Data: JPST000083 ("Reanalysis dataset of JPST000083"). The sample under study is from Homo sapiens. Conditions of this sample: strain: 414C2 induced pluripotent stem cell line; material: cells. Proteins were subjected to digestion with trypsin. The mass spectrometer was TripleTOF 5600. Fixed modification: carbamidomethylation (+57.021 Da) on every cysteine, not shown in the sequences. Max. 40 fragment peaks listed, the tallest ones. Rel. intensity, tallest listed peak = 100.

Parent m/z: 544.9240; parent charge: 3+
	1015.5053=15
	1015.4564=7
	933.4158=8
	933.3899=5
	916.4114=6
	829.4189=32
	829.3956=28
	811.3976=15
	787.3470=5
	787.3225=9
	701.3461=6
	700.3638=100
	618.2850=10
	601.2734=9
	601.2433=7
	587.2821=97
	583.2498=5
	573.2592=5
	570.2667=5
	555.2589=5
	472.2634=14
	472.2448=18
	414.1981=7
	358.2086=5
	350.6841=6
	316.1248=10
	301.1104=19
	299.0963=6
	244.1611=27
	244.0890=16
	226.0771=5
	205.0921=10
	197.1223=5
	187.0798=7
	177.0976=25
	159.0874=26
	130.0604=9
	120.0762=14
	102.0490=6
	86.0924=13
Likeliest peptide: GFNEGLWEIDNNPK
Confidence: firm
PTMs: none | Chemical formula: C73H105N19O24 | Theoretical neutral mass: 1631.7580 Da | Matched intensity: 53% | Bond coverage: 7 of 13 | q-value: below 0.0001 | Measured neutral mass: 1631.750 Da
What each peak is:
700.3638: y6
587.2821: y5
829.3956: y7
244.1611: y2
472.2448: y4
811.3976: y7-H2O
618.2850: b6
601.2734: b6-NH3
933.4158: b8
414.1981: internal-NEGL
350.6841: y6++
358.2086: y3
787.3470: b7-NH3